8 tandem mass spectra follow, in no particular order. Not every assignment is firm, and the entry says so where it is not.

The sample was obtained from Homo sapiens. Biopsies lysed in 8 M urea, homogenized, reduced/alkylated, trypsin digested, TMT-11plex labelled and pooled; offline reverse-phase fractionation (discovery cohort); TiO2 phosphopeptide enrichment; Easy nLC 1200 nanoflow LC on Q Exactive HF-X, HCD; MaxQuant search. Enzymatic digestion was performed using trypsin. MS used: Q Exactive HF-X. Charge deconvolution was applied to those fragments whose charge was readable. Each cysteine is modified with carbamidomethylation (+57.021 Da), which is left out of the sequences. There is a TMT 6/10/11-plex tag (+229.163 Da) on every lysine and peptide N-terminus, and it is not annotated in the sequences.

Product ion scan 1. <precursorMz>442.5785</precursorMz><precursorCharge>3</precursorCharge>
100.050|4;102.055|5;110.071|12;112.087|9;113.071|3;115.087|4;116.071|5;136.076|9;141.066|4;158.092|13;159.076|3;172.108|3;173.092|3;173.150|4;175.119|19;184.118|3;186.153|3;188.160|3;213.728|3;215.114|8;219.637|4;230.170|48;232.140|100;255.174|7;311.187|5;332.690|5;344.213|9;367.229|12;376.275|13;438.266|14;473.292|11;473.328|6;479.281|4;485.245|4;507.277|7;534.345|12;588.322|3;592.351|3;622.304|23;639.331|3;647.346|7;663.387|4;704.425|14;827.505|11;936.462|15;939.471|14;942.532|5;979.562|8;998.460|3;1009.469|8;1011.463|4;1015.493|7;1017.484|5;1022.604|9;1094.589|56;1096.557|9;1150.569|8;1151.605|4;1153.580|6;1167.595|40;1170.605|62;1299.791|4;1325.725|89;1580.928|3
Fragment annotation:
- y1, 175.12
- y2, 232.14
- y4, 704.43
- b2, 344.21
- b3, 507.28
- b4, 622.30
- b5, 979.56
- b6, 1094.59
- b7, 1151.61
- y1-NH3, 158.09
- y2-NH3, 215.11
- a3, 479.28
- parent, 1325.73
- internal DKD, 588.32
- immonium R-NH3, 112.09
- immonium Y, 136.08
- whole tag, 230.17
Interpretation: GGYDKDGR
Posterior probability: 99%
Precursor mass error: -0.3 ppm
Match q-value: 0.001
Measured neutral mass: 1324.714 Da

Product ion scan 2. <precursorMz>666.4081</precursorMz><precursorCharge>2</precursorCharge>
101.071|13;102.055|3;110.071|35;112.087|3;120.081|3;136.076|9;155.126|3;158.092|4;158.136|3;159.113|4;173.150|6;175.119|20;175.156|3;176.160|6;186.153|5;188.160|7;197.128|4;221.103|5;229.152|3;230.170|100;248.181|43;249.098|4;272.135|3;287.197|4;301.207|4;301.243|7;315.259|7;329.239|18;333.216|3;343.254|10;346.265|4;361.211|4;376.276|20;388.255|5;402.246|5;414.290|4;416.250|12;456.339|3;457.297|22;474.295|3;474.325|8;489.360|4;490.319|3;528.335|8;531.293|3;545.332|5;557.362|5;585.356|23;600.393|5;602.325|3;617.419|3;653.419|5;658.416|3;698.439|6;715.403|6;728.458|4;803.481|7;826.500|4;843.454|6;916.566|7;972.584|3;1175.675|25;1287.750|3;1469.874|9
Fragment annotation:
- y1, 376.28
- y2, 489.36
- y3, 617.42
- y5, 803.48
- y5²⁺, 402.25
- y6, 916.57
- b1, 416.25
- b4, 715.40
- b5, 843.45
- y3-NH3, 600.39
- a1, 388.26
- immonium Q, 101.07
- immonium E, 102.06
- whole tag, 230.17
Interpretation: WLGEQLK
Posterior probability: 90%
Precursor mass error: +0.1 ppm
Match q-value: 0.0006
Measured neutral mass: 1330.802 Da

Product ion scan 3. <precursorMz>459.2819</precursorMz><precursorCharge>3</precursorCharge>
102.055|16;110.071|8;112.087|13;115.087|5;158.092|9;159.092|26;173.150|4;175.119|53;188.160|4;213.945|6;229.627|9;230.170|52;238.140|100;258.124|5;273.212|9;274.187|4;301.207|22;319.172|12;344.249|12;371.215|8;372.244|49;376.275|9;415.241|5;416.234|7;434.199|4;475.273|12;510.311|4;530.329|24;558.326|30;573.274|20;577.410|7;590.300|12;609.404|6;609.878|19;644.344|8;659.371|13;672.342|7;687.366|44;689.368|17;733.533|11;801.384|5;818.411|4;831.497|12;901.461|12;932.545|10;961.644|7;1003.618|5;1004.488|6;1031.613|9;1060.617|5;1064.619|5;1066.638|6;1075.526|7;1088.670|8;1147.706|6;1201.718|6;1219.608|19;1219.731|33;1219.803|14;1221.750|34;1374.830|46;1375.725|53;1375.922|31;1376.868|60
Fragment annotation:
- y1, 175.12
- b3, 831.50
- b4, 932.55
- b5, 1031.61
- b7, 1201.72
- y1-NH3, 158.09
- a5, 1003.62
- immonium E, 102.06
- immonium R-NH3, 112.09
- whole tag, 230.17
Interpretation: EKDTVLGR
Posterior probability: 65%
Measured neutral mass: 1374.824 Da

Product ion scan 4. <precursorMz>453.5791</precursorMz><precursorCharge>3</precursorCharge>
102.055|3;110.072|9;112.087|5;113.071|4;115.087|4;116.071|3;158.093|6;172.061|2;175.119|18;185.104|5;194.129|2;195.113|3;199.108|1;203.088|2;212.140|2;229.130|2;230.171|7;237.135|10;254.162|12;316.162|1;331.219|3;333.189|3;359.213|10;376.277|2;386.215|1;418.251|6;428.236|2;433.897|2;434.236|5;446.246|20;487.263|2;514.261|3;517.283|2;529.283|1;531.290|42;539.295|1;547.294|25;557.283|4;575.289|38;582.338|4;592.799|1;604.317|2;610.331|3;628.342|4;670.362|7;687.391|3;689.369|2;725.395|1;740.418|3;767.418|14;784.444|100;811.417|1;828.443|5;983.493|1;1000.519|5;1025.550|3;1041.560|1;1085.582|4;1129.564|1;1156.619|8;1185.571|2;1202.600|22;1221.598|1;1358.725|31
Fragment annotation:
- y1, 175.12
- y3, 333.19
- y4, 434.24
- y5, 531.29
- y6, 687.39
- y7, 784.44
- y9, 1000.52
- b1, 359.21
- b2, 446.25
- b3, 575.29
- b5, 828.44
- y1-NH3, 158.09
- y2-NH3, 229.13
- y3-NH3, 316.16
- y5-NH3, 514.26
- y6-NH3, 670.36
- y7-NH3, 767.42
- y9-NH3, 983.49
- b2-H2O, 428.24
- b5-NH3, 811.42
- a1, 331.22
- a2, 418.25
- a3, 547.29
- parent, 1358.73
- internal PT, 199.11
- internal PR, 254.16
- internal PRPTS, 539.30
- internal PRPTSA, 610.33
- immonium E, 102.06
- immonium R-NH3, 112.09
- whole tag, 230.17
Interpretation: ESEPRPTSAR
Posterior probability: 99%
Precursor mass error: +0.1 ppm
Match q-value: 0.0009
Measured neutral mass: 1357.715 Da

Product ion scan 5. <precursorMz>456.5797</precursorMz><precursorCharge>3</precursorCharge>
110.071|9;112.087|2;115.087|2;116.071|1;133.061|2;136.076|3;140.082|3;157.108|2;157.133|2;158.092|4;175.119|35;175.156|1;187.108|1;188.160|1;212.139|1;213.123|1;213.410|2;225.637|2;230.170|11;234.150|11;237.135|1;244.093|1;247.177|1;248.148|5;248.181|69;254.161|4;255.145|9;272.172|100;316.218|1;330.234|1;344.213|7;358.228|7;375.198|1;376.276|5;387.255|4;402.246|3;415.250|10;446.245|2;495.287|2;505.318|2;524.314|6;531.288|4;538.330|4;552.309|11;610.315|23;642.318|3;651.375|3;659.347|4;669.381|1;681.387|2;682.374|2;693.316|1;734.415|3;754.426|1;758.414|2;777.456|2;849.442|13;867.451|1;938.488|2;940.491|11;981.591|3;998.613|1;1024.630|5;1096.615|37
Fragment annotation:
- y1, 175.12
- y3, 402.25
- y4, 531.29
- y5, 659.35
- y6, 758.41
- b1, 358.23
- b2, 495.29
- b2²⁺, 248.15
- b3, 610.32
- y1-H2O, 157.11
- y1-NH3, 158.09
- y5-NH3, 642.32
- a1, 330.23
- immonium H, 110.07
- immonium R-NH3, 112.09
- whole tag, 230.17
Interpretation: QHDVQELNR
Posterior probability: 99%
Precursor mass error: +1.2 ppm
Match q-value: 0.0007
Measured neutral mass: 1366.717 Da

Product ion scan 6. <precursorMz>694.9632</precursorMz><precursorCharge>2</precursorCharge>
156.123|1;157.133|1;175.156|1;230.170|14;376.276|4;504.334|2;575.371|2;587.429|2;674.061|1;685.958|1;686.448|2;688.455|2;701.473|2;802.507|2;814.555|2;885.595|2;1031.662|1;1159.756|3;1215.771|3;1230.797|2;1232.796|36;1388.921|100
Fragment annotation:
- y1, 376.28
- y2, 504.33
- y3, 575.37
- y6, 802.51
- b1, 587.43
- b4, 814.56
- b5, 885.60
- parent-H2O²⁺, 685.96
- parent-NH3²⁺, 686.45
- parent, 1388.92
- whole tag, 230.17
Interpretation: KGLGAQK
Posterior probability: 60%
Other candidates: KGGLAQK (confidence 30%)
Measured neutral mass: 1387.912 Da

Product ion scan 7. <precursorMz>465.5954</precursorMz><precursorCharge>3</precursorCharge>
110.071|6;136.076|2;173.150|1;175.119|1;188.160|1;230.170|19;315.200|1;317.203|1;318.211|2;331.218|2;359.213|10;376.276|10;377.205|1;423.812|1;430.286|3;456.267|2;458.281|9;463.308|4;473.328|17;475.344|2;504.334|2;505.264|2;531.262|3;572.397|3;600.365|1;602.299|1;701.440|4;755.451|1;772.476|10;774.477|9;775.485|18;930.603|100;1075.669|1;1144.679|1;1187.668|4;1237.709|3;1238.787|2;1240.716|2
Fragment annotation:
- y1, 376.28
- y3, 504.33
- b1, 377.21
- b2, 505.26
- y2-NH3, 430.29
- whole tag, 230.17
Interpretation: M[Oxidation]QLSGEGAK
Posterior probability: 90%
Precursor mass error: +0.2 ppm
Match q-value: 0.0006
Measured neutral mass: 1393.764 Da

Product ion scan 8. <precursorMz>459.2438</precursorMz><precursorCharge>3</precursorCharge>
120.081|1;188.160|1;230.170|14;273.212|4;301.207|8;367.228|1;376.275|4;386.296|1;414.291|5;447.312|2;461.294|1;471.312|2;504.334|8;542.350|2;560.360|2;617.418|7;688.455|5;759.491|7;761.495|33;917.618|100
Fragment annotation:
- b1, 367.23
- immonium F, 120.08
- whole tag, 230.17
Interpretation: HFTEDIQTR
Posterior probability: 60%
Measured neutral mass: 1374.710 Da